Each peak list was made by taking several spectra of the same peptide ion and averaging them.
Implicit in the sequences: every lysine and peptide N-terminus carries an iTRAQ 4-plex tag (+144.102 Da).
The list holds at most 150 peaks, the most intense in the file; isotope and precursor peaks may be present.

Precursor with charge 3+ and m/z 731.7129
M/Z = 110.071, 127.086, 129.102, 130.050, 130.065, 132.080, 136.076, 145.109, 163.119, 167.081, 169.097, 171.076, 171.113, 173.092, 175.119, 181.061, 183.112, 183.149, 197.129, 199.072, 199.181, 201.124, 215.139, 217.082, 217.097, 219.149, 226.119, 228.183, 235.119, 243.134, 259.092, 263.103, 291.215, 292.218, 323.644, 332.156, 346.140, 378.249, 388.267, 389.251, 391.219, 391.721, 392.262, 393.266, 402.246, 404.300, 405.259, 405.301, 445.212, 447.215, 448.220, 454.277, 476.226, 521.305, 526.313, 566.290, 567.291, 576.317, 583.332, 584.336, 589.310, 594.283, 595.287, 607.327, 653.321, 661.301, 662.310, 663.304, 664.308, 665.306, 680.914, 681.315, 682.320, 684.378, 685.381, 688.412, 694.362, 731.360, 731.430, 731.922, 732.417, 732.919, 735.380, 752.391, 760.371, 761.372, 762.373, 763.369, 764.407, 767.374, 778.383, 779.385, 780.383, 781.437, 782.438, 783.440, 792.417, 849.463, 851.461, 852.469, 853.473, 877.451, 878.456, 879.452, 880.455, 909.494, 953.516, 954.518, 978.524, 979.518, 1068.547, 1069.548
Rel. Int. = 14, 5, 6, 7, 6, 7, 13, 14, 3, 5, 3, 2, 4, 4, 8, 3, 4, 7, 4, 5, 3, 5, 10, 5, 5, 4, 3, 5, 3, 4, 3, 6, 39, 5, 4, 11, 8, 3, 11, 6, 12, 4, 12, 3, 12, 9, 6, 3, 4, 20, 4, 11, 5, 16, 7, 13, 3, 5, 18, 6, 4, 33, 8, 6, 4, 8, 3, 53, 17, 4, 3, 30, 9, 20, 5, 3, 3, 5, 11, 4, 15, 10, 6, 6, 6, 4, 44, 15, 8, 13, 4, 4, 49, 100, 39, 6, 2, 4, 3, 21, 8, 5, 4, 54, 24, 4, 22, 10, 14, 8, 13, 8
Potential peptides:
#1 GMNFSVVVFDTAPTGHTLR (99%)
Mods: only the fixed ones
Share of listed intensity explained: 67%
Stretches of unproven order: G1-N3, T17-L18
Annotated peaks: 175.119: y1, 389.251: y3, 526.313: y4, 583.332: y5, 684.378: y6, 781.437: y7, 391.219: y7^2+, 852.469: y8, 953.516: y9, 1068.547: y10, 447.215: b3, 594.283: b4, 681.315: b5, 780.383: b6, 879.452: b7, 978.524: b8, 764.407: y7-NH3, 663.304: b5-H2O, 762.373: b6-H2O, 566.290: a4, 653.321: a5, 752.391: a6, 851.461: a7, 169.097: internal AP, 173.092: internal TA, 197.129: internal TL-H2O, 199.072: internal DT-H2O, 215.139: internal TL, 217.082: internal DT, 263.103: internal FD, 448.220: internal NFSV, 607.327: internal PTGHTL, 110.071: immonium H, 145.109: tag ion, 391.721: y7^2+ 13C, 567.291: a4 13C, 584.336: y5 13C, 595.287: b4 13C, 664.308: b5-H2O 13C, 665.306: b5-H2O 13C2, 682.320: b5 13C, 685.381: y6 13C, 763.369: b6-H2O 13C, 782.438: y7 13C, 783.440: y7 13C2, 853.473: y8 13C, 880.455: b7 13C, 954.518: y9 13C, 979.518: b8 13C, 1069.548: y10 13C

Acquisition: Sample: Plasmodium falciparum. The spectra were recorded with HCD fragmentation.